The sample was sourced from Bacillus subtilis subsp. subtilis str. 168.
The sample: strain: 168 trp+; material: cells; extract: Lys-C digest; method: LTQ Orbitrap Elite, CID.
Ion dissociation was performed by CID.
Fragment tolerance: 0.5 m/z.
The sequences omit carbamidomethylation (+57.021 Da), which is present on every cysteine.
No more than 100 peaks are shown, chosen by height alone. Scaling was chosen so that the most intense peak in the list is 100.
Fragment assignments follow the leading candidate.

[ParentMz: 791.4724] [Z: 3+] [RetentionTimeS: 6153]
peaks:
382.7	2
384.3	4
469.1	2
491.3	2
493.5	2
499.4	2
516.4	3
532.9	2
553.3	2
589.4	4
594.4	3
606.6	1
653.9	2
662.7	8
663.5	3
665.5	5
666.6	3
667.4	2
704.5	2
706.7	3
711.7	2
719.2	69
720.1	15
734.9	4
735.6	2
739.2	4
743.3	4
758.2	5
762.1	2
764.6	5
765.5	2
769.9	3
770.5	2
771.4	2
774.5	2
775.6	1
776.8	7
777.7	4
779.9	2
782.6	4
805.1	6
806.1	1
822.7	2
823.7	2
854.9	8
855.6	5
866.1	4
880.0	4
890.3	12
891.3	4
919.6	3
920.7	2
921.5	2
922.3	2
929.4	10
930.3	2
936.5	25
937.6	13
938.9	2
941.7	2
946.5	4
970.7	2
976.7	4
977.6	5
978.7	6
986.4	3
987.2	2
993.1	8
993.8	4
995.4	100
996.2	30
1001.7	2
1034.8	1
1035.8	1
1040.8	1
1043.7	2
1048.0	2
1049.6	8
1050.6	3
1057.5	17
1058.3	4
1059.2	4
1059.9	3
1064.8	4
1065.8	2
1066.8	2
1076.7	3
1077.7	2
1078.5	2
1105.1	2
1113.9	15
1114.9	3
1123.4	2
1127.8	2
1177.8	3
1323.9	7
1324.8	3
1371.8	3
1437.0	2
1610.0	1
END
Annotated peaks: y4 at 516.4; y12 at 1323.9; y12 2+ at 662.7; y13 2+ at 719.2; y15 2+ at 805.1; y17 2+ at 890.3; y18 2+ at 946.5; y19 2+ at 995.4; b4 at 384.3; b6 at 594.4; b7 at 665.5; b8 at 764.6; b10 at 936.5; b19 2+ at 929.4; b20 2+ at 993.1; b21 2+ at 1057.5; b22 2+ at 1113.9; b8 isotope at 765.5; b10 isotope at 937.6; y12 isotope at 1324.8
Interpretation: TGPKPIAVGDLPVSVRGLVQQIK (99%)
Mods: none
Chemical formula: C107H186N30O30
Matched intensity: 55%
Cleavages seen: 11 of 22
Source protein: Probable 6-phospho-beta-glucosidase (licH, P46320)
Residues: 362-384
Organism: Bacillus subtilis
Measured neutral mass: 2371.395 Da
Residues whose order the peaks leave open: T1-K4, G9-D10, P12-V19